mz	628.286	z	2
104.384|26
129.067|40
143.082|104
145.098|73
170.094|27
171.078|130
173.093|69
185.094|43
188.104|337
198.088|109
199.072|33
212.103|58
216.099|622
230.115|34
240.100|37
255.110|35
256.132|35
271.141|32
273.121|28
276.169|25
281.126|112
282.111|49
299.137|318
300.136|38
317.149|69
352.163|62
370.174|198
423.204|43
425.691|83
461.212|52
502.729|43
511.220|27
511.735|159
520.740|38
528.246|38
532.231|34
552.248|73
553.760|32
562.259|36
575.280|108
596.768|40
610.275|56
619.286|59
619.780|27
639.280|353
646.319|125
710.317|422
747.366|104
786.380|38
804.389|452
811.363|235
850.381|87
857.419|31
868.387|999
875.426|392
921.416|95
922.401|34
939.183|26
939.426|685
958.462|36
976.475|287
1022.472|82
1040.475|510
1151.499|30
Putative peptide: NTTAGTASEM[Oxidation]TR 99%
Explained intensity: 87%; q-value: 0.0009; From protein: Iron-containing alcohol dehydrogenase (GFC01_00315, A0A6N7IMC2); Position in protein: 141-152; Observed mass: 1254.557 Da
Ion assignments: y2 = 276.169; y3 = 423.204; y4 = 552.248; y5 = 639.280; y6 = 710.317; y7 = 811.363; y8 = 868.387; y9 = 939.426; y10 = 1040.475; y10^2 = 520.740; b2 = 216.099; b3 = 317.149; y5-64 = 575.280; y6-64 = 646.319; y7-64 = 747.366; y8-64 = 804.389; y8-18 = 850.381; y8-18^2 = 425.691; y9-64 = 875.426; y9-18 = 921.416; y9-17 = 922.401; y9-18^2 = 461.212; y10-64 = 976.475; y10-18 = 1022.472; y10-18^2 = 511.735; y11-18^2 = 562.259; b2-18 = 198.088; b2-17 = 199.072; b3-18 = 299.137; b4-18 = 370.174; b6-18 = 528.246; a2 = 188.104; precursor-18^2 = 619.286; internal AG = 129.067; internal TA-28 = 145.098; internal TA = 173.093; internal TAG-18 = 212.103; internal TAG = 230.115

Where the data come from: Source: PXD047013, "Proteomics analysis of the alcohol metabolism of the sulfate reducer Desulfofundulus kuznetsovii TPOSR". organism=Desulfofundulus sp. TPOSR. The sample was digested using trypsin. The instrument was Orbitrap Exploris 480, and the fragmentation method was HCD.